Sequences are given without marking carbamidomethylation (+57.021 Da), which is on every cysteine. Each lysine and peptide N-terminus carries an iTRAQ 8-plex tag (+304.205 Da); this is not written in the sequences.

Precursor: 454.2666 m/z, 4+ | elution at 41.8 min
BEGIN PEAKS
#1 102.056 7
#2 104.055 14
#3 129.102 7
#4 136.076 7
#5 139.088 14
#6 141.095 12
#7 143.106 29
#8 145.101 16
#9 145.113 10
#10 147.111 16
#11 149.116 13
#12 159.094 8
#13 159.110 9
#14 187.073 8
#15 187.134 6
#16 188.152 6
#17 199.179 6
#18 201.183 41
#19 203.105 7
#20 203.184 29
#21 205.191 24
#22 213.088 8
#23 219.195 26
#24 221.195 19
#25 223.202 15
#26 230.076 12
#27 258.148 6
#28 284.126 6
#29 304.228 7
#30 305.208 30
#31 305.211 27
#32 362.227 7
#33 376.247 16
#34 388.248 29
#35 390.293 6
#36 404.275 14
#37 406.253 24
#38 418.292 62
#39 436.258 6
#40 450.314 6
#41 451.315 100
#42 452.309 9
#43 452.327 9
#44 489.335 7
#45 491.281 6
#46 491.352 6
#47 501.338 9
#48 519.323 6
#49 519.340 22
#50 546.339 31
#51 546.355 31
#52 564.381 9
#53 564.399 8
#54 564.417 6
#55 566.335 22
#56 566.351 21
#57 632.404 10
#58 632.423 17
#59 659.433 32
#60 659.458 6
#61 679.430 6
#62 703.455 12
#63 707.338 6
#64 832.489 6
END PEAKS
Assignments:
- 451.315: y1
- 564.399: y2
- 406.253: b1
- 519.340: b2
- 632.423: b3
- 703.455: b4
- 832.489: b5
- 501.338: b2-H2O
- 491.352: a2
- 305.211: whole tag
First choice: TILAETEGMLK (0.99)
Molecular formula: C66[13C]14H140N18[15N]2O24S; Calculated mass: 1813.0480 Da; Mass error: -5.9 ppm; Intensity explained: 23%; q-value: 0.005; Neutral mass: 1813.037 Da

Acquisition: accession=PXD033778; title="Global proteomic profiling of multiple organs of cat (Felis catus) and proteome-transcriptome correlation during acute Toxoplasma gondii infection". Derived from Felis catus. Experimental condition: time: 7 days post-infection. Protease for the digest: trypsin. Source instrument: TripleTOF 5600.